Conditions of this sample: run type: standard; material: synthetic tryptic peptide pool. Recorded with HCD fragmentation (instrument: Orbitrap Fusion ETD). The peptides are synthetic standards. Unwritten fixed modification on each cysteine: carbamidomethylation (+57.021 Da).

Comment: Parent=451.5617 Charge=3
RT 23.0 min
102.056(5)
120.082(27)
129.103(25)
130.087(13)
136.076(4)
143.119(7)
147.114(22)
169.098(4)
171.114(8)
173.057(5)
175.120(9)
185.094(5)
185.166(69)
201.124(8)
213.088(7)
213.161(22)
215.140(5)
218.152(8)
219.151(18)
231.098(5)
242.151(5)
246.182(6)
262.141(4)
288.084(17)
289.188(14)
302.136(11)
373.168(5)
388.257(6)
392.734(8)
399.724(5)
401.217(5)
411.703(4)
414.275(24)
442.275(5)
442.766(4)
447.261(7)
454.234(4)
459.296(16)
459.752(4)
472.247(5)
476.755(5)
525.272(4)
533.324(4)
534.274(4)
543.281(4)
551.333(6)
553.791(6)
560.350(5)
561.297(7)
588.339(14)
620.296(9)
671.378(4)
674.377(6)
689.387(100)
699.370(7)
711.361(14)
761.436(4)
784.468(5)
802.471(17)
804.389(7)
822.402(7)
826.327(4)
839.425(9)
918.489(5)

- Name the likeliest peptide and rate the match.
  GDDLLQCHPAVK, 99%

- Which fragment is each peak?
  129.103 y1-18, 130.087 y1-17, 147.114 y1, 173.057 b2, 246.182 y2, 288.084 b3, 411.703 y7-17^2, 414.275 y4, 476.755 y8^2, 551.333 y5, 711.361 y6, 822.402 y7-17, 839.425 y7